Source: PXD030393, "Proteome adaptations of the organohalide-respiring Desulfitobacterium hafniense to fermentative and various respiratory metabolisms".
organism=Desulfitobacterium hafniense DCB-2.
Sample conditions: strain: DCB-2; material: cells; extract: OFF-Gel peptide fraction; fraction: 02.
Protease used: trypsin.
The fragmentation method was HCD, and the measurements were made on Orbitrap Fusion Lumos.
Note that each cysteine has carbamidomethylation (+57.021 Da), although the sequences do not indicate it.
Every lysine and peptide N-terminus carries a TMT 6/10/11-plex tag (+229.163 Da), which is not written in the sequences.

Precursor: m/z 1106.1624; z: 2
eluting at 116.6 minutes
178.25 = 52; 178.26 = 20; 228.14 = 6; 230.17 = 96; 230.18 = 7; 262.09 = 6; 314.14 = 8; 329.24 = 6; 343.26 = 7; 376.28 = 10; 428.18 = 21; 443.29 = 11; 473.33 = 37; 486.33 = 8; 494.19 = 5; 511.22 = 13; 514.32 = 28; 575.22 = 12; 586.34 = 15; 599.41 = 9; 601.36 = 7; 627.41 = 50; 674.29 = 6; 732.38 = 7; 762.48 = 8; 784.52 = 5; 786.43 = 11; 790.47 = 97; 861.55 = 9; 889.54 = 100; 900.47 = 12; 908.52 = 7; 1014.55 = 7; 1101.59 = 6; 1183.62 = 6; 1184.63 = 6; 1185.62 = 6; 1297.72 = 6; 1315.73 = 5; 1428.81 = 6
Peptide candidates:
1) IQDAENLSTLLPLTPK [high]
Elemental formula: C94[13C]8H173N21[15N]2O30
Calculated monoisotopic mass: 2210.2928 Da
Precursor error: +7.9 ppm
Intensity explained: 27%
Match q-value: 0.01
From protein: Lysine 2,3-aminomutase YodO family protein (Dhaf_1337, B8G275)
Position in protein: 74-89
Measured neutral mass: 2210.310 Da
Fragment assignments: y1 = 376.28, y2 = 473.33, y5 = 784.52, b1 = 343.26, b3 = 586.34, b5 = 786.43, b6 = 900.47, b9-H2O = 1183.62, whole tag = 230.17